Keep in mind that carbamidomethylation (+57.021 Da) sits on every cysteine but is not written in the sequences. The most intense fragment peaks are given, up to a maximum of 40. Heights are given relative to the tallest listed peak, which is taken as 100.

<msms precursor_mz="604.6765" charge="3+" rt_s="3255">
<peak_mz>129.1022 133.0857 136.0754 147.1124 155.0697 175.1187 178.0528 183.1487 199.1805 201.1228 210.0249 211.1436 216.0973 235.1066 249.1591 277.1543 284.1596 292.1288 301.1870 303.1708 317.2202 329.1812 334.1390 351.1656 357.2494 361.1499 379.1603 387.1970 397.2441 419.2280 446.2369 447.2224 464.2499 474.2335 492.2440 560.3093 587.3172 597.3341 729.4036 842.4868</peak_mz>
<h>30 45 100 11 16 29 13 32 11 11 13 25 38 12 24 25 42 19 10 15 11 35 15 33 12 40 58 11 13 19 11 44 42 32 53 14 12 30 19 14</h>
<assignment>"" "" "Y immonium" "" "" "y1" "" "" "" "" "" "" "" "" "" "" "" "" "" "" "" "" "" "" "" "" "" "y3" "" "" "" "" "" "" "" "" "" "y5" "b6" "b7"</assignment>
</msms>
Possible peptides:
- RQLPSFLPLYPIPDR | very likely, 90%
PTMs: none; Chemical formula: C86H134N22O21; Mass error: -0.9 ppm; Matched intensity: 20%; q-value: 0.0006; Measured neutral mass: 1811.008 Da; Order taken from the database: R1-F6, P8-Y10, P11-I12, P13-D14

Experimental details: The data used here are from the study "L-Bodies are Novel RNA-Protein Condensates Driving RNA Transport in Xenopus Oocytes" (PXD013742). Source organism: Xenopus laevis. The sample: material: oocyte lysate, cross-linked, size-exclusion void-volume fractions; time: stage II oocyte. The digest was prepared with trypsin. Instrument: Q Exactive.